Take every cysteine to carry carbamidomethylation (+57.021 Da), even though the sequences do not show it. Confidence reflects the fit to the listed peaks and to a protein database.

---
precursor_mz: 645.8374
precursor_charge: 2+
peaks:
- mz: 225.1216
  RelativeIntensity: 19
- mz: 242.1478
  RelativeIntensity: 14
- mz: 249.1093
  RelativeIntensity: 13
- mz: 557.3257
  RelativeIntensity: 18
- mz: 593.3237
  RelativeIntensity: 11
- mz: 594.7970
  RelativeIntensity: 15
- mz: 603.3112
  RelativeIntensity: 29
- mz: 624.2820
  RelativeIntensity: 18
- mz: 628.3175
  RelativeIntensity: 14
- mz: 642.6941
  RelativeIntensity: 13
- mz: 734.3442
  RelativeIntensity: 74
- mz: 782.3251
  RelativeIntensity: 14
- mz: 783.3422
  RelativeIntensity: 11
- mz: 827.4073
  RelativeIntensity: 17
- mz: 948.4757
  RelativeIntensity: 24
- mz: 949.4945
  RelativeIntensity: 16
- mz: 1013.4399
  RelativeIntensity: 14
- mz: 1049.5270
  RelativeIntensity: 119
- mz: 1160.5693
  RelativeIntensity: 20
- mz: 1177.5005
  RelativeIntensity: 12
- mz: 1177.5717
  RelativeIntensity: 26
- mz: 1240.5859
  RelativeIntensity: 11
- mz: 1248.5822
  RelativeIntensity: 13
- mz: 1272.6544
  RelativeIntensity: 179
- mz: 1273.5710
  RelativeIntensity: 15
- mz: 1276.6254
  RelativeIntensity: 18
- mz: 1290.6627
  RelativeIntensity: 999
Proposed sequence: IQTK[+86.0368]MEEIGR
Reliability: 0.90
Modifications: hydroxyisobutyrylation on K4 | Precursor error: -3.6 ppm | Share of listed intensity explained: 77% | Cleavages seen: 5 of 9 | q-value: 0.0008 | Neutral mass: 1289.660 Da | Termini: one end was not made by the enzyme
Fragment ions: 225.1216 [b2-NH3+], 242.1478 [b2+], 557.3257 [b4+], 603.3112 [y5+], 734.3442 [y6+], 948.4757 [y7+], 1049.5270 [y8+], 1160.5693 [y9-NH3+], 1177.5717 [y9+], 1290.6627 [precursor+]

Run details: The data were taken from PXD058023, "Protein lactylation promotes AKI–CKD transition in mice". The sample derives from Mus musculus. Sample conditions: material: kidney. Proteins were digested with trypsin. Spectra were acquired on timsTOF Pro. Processing: isotope clusters collapsed and converted to charge 1; other peaks left as measured.